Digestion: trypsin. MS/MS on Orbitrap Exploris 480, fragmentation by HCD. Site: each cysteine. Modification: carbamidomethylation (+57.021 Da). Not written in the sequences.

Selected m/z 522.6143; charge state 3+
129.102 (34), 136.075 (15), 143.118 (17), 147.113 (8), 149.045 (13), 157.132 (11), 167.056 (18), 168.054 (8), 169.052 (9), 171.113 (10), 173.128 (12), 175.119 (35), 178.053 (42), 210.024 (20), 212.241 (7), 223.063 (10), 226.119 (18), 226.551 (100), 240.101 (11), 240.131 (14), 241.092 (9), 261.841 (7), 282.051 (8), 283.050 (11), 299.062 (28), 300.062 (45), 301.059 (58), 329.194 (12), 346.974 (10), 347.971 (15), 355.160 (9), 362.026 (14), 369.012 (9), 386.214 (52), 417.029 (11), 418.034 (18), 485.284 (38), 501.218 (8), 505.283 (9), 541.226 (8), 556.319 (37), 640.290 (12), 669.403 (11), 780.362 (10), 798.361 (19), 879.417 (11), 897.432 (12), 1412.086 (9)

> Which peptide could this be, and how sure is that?
  EKPQEGEVLAVGPGR | confident

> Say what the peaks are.
175.119  y1
240.131  b2-H2O
329.194  y3
355.160  internal-PQE
386.214  y4
485.284  y5
541.226  internal-PQEGE
556.319  y6
640.290  internal-PQEGEV
669.403  y7
798.361  b7
879.417  b8-H2O
897.432  b8

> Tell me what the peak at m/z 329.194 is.
Identity of m/z 329.194: y3 - the last 3 residues (PGR), charge 1+.

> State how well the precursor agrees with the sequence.
Theoretical m/z 522.6142; mass error +0.1 ppm.

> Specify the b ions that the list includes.
b7 and b8.

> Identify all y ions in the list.
y1, y3, y4, y5, y6 and y7.